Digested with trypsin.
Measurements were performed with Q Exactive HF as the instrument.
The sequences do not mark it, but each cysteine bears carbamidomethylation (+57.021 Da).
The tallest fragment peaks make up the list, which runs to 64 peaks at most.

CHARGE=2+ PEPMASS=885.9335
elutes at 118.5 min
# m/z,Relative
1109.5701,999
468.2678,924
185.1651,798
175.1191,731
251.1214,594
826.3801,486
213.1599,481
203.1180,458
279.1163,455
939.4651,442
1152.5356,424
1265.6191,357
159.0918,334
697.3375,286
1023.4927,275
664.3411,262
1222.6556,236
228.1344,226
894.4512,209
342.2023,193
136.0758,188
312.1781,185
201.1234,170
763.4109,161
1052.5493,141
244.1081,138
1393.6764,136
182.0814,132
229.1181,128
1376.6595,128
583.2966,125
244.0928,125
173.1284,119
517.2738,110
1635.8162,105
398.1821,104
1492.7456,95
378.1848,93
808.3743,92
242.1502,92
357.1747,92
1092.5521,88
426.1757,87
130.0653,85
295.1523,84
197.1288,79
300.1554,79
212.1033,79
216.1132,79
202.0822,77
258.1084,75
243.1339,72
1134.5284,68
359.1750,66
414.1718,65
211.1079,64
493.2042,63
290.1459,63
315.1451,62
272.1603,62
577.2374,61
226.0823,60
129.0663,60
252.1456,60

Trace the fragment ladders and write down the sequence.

At charge 2+, a precursor m/z of 885.9335 gives a neutral mass of 1769.852 Da.

y ions: C-terminus first, starting mass water plus a proton (19.018):
y1 175.1191: +156.1013 = R
y2 290.1459: +115.0268 = D
y4 517.2738: +227.1279 = a gap consistent with A + R, or L/I + N, or Q + V
y5 664.3411: +147.0673 = F
y6 763.4109: +99.0698 = V
y7 894.4512: +131.0403 = M
y8 1023.4927: +129.0415 = E
y9 1152.5356: +129.0429 = E
y10 1265.6191: +113.0835 = L/I
y11 1393.6764: +128.0573 = Q
y12 1492.7456: +99.0692 = V
Interval from the last y ion to the full peptide (MH+): 278.11 = a gap consistent with F + M

From a start of one proton (1.007), the b ions read from the N-terminal end:
b2 279.1163: +278.1090 = a gap consistent with D + Y, or F + M
b3 378.1848: +99.0685 = V

Result: [278.1090]VQLEEMVF[227.1279]DR, incomplete where a mass is shown. L stands for leucine or isoleucine, which have the same mass.

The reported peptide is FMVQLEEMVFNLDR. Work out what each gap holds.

FM accounts for the 278.1090 gap (calc. 278.109).
NL accounts for the 227.1279 gap (calc. 227.127).
Its calculated mass is 1769.848 Da, and the precursor gives 1769.852.

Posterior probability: 0.99
Fragment annotation: y1 (175.1191); a2 (251.1214); b2 (279.1163); y2 (290.1459); int MVQ (359.1750); b3 (378.1848); y4 (517.2738); y5 (664.3411); y11(2+) (697.3375); y6 (763.4109); y7 (894.4512); y8 (1023.4927); y9-H2O (1134.5284); y9 (1152.5356); y10 (1265.6191); y11-NH3 (1376.6595); y11 (1393.6764); y12 (1492.7456)